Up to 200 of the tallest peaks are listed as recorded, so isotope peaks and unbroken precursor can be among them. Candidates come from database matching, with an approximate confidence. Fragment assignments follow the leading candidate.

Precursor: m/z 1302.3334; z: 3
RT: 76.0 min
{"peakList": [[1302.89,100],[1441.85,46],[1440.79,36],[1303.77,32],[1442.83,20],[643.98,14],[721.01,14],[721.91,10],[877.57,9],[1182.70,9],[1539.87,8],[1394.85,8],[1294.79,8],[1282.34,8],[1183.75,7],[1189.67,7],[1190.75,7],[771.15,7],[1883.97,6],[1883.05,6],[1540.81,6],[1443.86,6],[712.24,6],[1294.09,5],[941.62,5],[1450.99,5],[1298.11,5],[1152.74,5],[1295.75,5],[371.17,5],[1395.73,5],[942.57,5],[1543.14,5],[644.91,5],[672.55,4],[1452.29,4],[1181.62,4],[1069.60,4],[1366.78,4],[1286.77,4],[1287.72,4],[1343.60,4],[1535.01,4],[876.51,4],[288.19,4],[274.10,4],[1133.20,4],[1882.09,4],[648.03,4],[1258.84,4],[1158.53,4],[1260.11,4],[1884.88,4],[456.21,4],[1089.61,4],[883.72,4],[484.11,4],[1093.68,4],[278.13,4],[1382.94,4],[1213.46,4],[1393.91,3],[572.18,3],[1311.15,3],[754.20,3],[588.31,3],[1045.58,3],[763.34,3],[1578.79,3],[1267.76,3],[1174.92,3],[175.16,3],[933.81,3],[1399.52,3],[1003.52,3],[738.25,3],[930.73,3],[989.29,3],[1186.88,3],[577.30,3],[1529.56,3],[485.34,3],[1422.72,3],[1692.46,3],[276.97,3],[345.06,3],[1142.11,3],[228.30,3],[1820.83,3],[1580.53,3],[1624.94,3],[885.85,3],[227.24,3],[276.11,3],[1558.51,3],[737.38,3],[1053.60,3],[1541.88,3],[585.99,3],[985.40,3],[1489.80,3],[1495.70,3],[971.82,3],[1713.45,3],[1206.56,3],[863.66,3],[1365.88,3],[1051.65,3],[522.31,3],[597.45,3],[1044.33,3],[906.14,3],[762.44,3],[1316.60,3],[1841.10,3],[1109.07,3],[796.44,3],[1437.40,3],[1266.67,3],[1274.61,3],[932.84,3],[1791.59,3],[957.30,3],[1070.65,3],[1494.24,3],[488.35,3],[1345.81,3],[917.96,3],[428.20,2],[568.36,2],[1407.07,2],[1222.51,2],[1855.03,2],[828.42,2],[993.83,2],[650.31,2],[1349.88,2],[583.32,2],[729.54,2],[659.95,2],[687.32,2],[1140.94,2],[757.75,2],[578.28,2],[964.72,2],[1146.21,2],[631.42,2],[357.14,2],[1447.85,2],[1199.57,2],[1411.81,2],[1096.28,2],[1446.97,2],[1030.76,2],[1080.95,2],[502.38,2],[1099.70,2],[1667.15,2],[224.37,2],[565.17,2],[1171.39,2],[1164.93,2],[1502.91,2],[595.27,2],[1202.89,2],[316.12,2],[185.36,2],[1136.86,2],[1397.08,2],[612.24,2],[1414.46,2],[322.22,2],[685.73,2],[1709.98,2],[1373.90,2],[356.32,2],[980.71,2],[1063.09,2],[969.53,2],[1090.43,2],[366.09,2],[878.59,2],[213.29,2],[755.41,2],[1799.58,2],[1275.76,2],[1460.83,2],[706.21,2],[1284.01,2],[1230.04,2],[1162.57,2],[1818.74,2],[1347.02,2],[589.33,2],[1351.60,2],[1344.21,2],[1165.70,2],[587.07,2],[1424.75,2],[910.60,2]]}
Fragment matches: 175.16: y1, 428.20: b4, 577.30: y5, 643.98: y12^2+, 672.55: y13^2+, 721.01: y14^2+, 876.51: y8, 877.57: b16^2+, 1069.60: b10, 1070.65: b10 iso1, 1182.70: b11, 1189.67: y11, 1286.77: y12, 1287.72: y12 iso1, 1366.78: a13, 1394.85: b13, 1395.73: b13 iso1, 1440.79: y14, 1539.87: y15, 1540.81: y15 iso1, 1624.94: b15, 1709.98: y17, 1883.05: b17, 1883.97: b17 iso1
Sequences that fit:
1. SRPSAPWTGQ(+0.98)IIVTEEEPSEGIVPGPPTDLSVTEATR: 80%
Neutral mass: 3903.978 Da

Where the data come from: Material from Homo sapiens was analysed. Recorded for this sample: material: skeletal muscle biopsy; clinical group: healthy (no neuromuscular disorder); extract: whole tissue protein lysate, tryptic digest. Enzyme: trypsin. The peptide ions were fragmented by HCD; the mass spectrometer was Orbitrap Fusion Lumos. The fragment scans are low resolution (about ±0.5 m/z).